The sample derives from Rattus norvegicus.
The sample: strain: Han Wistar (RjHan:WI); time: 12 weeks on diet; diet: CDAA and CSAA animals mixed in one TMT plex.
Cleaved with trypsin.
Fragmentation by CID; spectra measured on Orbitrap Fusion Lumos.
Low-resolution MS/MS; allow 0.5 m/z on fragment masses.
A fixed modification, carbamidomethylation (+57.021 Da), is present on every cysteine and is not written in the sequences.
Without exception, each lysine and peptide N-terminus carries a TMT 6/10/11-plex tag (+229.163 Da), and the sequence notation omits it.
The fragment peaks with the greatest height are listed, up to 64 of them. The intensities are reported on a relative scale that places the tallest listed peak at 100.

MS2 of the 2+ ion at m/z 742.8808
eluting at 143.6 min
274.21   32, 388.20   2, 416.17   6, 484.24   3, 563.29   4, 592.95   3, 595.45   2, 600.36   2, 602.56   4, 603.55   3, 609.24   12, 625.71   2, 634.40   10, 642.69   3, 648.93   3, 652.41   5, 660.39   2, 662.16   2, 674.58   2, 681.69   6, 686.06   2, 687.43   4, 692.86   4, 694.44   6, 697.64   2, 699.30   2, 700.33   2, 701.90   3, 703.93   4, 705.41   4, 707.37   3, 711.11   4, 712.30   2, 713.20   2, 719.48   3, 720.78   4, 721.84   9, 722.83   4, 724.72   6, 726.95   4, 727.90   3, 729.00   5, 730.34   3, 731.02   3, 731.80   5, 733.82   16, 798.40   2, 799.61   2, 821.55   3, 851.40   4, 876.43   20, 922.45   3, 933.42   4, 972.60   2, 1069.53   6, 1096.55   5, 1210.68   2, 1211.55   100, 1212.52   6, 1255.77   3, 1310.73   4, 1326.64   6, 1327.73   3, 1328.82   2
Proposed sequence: GEFAIEGYDVR (prob. 0.99)
Modified residues: only the fixed ones
Calculated monoisotopic mass: 1483.7510 Da
Cleavages seen: 8 of 10
Source protein: Src kinase-associated phosphoprotein 2 (Skap2, Q920G0)
Order taken from the database: G1-E2, I5-E6
Matched peaks: 1211.55 = b9, 274.21 = y2, 876.43 = b6, 733.82 = p-H2O(2+), 609.24 = y5, 634.40 = b4, 1069.53 = y9, 1212.52 = b9 iso1, 416.17 = b2, 1096.55 = b8, 563.29 = b3, 933.42 = b7, 1310.73 = b10, 851.40 = y7, 922.45 = y8, 388.20 = a2